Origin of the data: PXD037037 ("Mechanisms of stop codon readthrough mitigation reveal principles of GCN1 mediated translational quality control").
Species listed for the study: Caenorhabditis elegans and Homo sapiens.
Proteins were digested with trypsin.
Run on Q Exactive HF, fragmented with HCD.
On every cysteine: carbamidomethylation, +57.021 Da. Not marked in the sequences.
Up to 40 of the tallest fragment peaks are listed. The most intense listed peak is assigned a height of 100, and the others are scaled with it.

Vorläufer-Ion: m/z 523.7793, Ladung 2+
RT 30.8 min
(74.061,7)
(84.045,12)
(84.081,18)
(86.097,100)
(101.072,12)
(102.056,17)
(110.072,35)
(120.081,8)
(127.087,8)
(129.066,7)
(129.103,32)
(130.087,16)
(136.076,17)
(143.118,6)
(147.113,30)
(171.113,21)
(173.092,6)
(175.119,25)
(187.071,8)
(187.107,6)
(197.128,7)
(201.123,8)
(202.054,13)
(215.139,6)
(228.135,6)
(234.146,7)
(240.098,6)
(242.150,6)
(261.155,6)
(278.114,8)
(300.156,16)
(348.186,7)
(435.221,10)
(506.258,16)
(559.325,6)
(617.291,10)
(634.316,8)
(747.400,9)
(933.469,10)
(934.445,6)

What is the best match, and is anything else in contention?
LGELQASSGGK (very high)

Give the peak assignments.
86.097 imm. L/I
129.103 y1-H2O
147.113 y1
171.113 b2
84.081 imm. K-NH3
102.056 imm. E
130.087 y1-NH3
300.156 b3
506.258 y6
84.045 imm. E-H2O
101.072 imm. Q
933.469 y10
435.221 y5
617.291 y7-NH3
747.400 y8
634.316 y7
187.071 int(GE)
348.186 y4
261.155 y3
143.118 a2
187.107 y2-NH3
242.150 int(LQ)

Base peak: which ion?
The peak at m/z 86.097 comes from imm. L/I, that is, the immonium ion of leucine or isoleucine.

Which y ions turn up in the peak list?
y1, y3, y4, y5, y6, y7, y8 and y10.